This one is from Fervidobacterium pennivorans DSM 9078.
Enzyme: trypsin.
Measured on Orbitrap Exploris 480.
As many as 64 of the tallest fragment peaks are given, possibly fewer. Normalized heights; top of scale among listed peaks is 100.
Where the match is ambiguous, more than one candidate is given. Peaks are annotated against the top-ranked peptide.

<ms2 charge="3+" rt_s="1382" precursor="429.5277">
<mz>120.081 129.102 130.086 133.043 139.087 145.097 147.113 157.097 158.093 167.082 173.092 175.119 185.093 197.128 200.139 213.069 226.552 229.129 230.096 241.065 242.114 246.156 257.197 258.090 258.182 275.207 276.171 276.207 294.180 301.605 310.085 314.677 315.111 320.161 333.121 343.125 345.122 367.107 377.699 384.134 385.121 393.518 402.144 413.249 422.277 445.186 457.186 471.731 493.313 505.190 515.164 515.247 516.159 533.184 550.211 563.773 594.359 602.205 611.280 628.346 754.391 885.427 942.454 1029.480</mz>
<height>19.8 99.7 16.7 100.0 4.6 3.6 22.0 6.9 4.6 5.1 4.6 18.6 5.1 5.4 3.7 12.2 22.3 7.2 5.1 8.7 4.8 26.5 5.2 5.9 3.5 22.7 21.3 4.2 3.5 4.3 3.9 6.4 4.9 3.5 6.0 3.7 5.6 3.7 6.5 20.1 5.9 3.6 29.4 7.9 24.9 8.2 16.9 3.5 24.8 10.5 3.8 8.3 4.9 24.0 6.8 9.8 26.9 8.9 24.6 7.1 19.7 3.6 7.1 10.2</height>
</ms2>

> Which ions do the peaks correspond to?
mz,ion
147.113,y1
275.207,y2
422.277,y3
493.313,y4
594.359,y5
754.391,y6
377.699,y6^2
885.427,y7
942.454,y8
471.731,y8^2
1029.480,y9
515.247,y9^2
563.773,y10^2
258.090,b2
345.122,b3
402.144,b4
533.184,b5
129.102,y1-H2O
130.086,y1-NH3
257.197,y2-H2O
258.182,y2-NH3
384.134,b4-H2O
133.043,a1
230.096,a2
505.190,a5
145.097,internal-TA-CO
157.097,internal-PS-CO
167.082,internal-PS-H2O
173.092,internal-TA
185.093,internal-PS
242.114,internal-PSG
276.171,internal-FK
315.111,internal-C[Carbamidomethyl]TA-H2O
320.161,internal-TAF
333.121,internal-C[Carbamidomethyl]TA
120.081,F immonium

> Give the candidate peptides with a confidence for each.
{"C[Carbamidomethyl]PSGMC[Carbamidomethyl]TAFKK": "confident"}

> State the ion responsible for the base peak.
The identity of the m/z 133.043 peak is a1: the first residue (C), charge 1+, minus CO.

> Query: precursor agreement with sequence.
Taking 429.5279 as the calculated m/z, the error equals -0.4 ppm.